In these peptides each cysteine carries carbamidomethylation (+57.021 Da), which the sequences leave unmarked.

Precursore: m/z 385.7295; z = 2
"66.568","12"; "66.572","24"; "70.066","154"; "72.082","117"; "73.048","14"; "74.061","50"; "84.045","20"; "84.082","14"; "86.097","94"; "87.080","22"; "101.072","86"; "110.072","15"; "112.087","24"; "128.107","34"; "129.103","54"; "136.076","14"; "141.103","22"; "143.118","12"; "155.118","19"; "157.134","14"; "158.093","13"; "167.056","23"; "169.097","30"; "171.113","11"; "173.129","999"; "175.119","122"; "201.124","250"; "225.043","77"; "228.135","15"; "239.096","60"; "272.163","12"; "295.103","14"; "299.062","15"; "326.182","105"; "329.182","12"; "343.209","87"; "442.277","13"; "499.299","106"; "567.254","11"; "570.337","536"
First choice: TVAGVPAR (prob. 99%)
Mods: none
Elemental formula: C33H59N11O10
Monoisotopic mass: 769.4446 Da
Error: -0.2 ppm
Matched intensity: 81%
Cleavages seen: 5 of 7
Protein match: Serine acetyltransferase (Pden_2885, A1B625)
Position in protein: 248-255
Precursor neutral mass: 769.444 Da
Order not fixed by the main ion series: T1-V2, P6-A7
What each peak is:
* 173.13 = a2
* 570.34 = y6
* 201.12 = b2
* 70.07 = P immonium
* 175.12 = y1
* 72.08 = V immonium
* 499.30 = y5
* 326.18 = y3-17
* 343.21 = y3
* 74.06 = a1
* 169.10 = PA internal
* 112.09 = R-17 immonium
* 141.10 = PA-28 internal
* 228.14 = VAG internal
* 158.09 = y1-17
* 442.28 = y4
* 329.18 = b4
* 143.12 = VA-28 internal
* 272.16 = b3
* 171.11 = VA internal

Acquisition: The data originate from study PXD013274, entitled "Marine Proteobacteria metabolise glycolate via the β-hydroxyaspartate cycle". Sample: Paracoccus denitrificans PD1222. Sample conditions: strain: PD1222; material: cells; time: mid-exponential phase; extract: SDS lysate, tryptic peptides (SP3). Enzyme used for proteolysis: trypsin. The instrument used was Q Exactive.